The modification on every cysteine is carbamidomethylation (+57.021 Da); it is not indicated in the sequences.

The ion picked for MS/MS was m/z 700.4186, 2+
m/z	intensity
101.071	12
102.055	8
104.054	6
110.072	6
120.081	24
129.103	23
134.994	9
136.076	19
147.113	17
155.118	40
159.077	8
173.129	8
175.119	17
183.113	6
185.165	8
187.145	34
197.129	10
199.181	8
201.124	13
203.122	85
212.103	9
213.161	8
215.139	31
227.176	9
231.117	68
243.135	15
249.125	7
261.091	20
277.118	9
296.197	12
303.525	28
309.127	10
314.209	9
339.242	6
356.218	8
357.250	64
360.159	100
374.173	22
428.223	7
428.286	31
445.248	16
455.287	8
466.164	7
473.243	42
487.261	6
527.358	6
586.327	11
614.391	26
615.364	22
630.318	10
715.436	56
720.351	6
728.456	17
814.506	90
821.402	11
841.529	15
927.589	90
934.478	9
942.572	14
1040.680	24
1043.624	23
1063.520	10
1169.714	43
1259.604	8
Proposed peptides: {"VMEIIVTSVAPLK": "99%"}
Modifications: none
Elemental formula: C64H114N14O18S
Error: +5.0 ppm
Explained intensity: 71%
Bond coverage: 10 of 12
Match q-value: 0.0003
Source protein: ABC transporter permease (KB449_26200, A0ABT6TQG9)
Residues: 225-237
Precursor neutral mass: 1398.823 Da
Residues the ladder does not order: V1-M2, P11-L12
Ion assignments:
147.11 → y(1)
357.25 → y(3)
428.29 → y(4)
527.36 → y(5)
614.39 → y(6)
715.44 → y(7)
814.51 → y(8)
927.59 → y(9)
1040.68 → y(10)
1169.71 → y(11)
231.12 → b(2)
360.16 → b(3)
473.24 → b(4)
586.33 → b(5)
129.10 → y(1)-H2O
339.24 → y(3)-H2O
203.12 → a(2)
445.25 → a(4)
173.13 → internal VT-CO
183.11 → internal VT-H2O
185.17 → internal IV-CO
199.18 → internal II-CO
201.12 → internal VT
213.16 → internal IV
215.14 → internal EI-CO
227.18 → internal II
243.14 → internal EI
261.09 → internal ME
296.20 → internal IVT-H2O
314.21 → internal IVT
356.22 → internal EII
374.17 → internal MEI
455.29 → internal EIIV
487.26 → internal MEII
102.06 → Imm-E
104.05 → Imm-M

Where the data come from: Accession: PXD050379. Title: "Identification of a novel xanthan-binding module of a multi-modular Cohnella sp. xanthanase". Source species: Cohnella sp. Sample details: strain: 56 VKM B-36720; genome: JAZDQE000000000; material: culture supernatant (secretome); extract: in-gel tryptic digest. The protein sample was treated with trypsin for digestion. MS instrument: Q Exactive HF | fragmentation: HCD.